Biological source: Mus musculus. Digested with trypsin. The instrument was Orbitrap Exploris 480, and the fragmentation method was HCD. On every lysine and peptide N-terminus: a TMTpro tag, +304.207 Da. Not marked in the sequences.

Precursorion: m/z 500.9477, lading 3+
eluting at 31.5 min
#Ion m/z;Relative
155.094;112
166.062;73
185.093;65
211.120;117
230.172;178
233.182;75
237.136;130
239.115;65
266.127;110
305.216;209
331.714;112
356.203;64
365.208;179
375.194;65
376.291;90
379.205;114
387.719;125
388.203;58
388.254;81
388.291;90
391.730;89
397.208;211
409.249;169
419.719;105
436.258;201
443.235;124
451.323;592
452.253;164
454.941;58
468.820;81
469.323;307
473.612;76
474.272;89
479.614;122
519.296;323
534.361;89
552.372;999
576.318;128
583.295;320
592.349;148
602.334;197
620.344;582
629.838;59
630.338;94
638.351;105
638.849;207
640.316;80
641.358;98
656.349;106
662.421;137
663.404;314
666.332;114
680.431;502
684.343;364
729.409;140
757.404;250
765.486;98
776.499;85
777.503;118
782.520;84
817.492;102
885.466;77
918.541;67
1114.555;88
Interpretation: M(+15.99)MTHQTK (prob. 0.70); else MM(+15.99)THQTK (prob. 0.30)
The peaks do not settle the modification site.
Measured neutral mass: 1499.821 Da
Assigned peaks, taking the likeliest candidate:
451.323 → y1
552.372 → y2
680.431 → y3
817.492 → y4
409.249 → y4(2+)
918.541 → y5
452.253 → b1
583.295 → b2
684.343 → b3
534.361 → y2-H2O
662.421 → y3-H2O
663.404 → y3-NH3
331.714 → y3-H2O(2+)
519.296 → b2-CH4SO
620.344 → b3-CH4SO
666.332 → b3-H2O
757.404 → b4-CH4SO
885.466 → b5-CH4SO
656.349 → a3
479.614 → p-CH4SO(3+)
305.216 → whole tag